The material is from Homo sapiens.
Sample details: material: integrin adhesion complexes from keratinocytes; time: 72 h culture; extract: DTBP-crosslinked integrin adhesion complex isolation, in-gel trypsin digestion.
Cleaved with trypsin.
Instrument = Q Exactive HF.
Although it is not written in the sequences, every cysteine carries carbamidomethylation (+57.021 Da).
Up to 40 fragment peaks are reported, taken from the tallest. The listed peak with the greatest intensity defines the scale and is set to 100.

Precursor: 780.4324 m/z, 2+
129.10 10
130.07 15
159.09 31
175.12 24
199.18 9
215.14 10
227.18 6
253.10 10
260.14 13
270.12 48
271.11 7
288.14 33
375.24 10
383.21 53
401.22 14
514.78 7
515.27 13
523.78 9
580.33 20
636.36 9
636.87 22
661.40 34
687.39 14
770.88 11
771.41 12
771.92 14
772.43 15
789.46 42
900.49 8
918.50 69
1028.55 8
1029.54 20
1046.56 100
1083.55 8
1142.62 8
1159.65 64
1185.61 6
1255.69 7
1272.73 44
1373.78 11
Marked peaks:
| m/z | ion |
|---|---|
| 1046.56 | y9 |
| 918.50 | y8 |
| 1159.65 | y10 |
| 383.21 | b3-H2O |
| 270.12 | b2-H2O |
| 1272.73 | y11 |
| 789.46 | y7 |
| 661.40 | y6 |
| 288.14 | b2 |
| 159.09 | W immonium |
| 175.12 | y1 |
| 636.87 | y11²⁺ |
| 580.33 | y10²⁺ |
| 1029.54 | y9-NH3 |
| 772.43 | y7-NH3 |
| 771.92 | precursor-NH3²⁺ |
| 401.22 | b3 |
| 687.39 | y12²⁺ |
| 260.14 | a2 |
| 515.27 | y9-NH3²⁺ |
| 771.41 | b6 |
| 1373.78 | y12 |
| 375.24 | y3 |
| 215.14 | internal-TL |
| 523.78 | y9²⁺ |
| 199.18 | internal-LL-CO |
| 1028.55 | y9-H2O |
| 1142.62 | y10-NH3 |
| 900.49 | y8-H2O |
| 1255.69 | y11-NH3 |
| 514.78 | y9-H2O²⁺ |
| 227.18 | internal-LL |
Top hit: WTLLQEQGTKTVR
Reliability: almost certain
Next best: none
Mods: none
Calculated monoisotopic mass: 1558.8467 Da
Precursor mass error: +2.2 ppm
Matched intensity: 91%
Bonds covered: 9 of 12
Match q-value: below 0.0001
Precursor neutral mass: 1558.850 Da
Residues whose order the peaks leave open: G8-K10, T11-V12